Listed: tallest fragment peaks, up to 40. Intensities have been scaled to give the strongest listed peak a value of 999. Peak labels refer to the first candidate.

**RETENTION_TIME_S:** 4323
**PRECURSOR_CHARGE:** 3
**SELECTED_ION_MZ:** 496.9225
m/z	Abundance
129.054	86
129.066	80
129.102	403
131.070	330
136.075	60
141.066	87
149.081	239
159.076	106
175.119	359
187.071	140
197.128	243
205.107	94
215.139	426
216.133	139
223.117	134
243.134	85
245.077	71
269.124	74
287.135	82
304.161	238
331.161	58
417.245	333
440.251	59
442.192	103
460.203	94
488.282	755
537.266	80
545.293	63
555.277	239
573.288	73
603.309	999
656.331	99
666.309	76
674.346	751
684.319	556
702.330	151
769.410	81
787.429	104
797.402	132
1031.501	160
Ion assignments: [(175.12, "y1 +R"), (304.16, "y2 +E"), (417.25, "y3 +L"), (488.28, "y4 +A"), (603.31, "y5 +D"), (674.35, "y6 +A"), (787.43, "y7 +I"), (1031.50, "y9 +DE"), (243.13, "b2 +EI"), (573.29, "b5 +SKD"), (702.33, "b6 +E"), (287.14, "y2-NH3"), (656.33, "y6-H2O"), (440.25, "b4-H2O"), (555.28, "b5-H2O"), (684.32, "b6-H2O"), (797.40, "b7-H2O"), (215.14, "a2"), (545.29, "a5"), (159.08, "internal AD-CO"), (187.07, "internal AD"), (216.13, "internal SK"), (245.08, "internal DE"), (331.16, "internal SKD"), (460.20, "internal SKDE")]
Peptide call: EISKDEIADALER, probability 0.99
Modified residues: none
Elemental formula: C62H105N17O25
Theoretical neutral mass: 1487.7468 Da
Precursor mass error: -0.7 ppm
Intensity explained: 74%
Bonds covered: 10 of 12
Measured neutral mass: 1487.746 Da

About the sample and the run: The sample was prepared from Marchantia polymorpha. The digestion used trypsin. Instrument: Orbitrap Exploris 480 (fragmentation by HCD).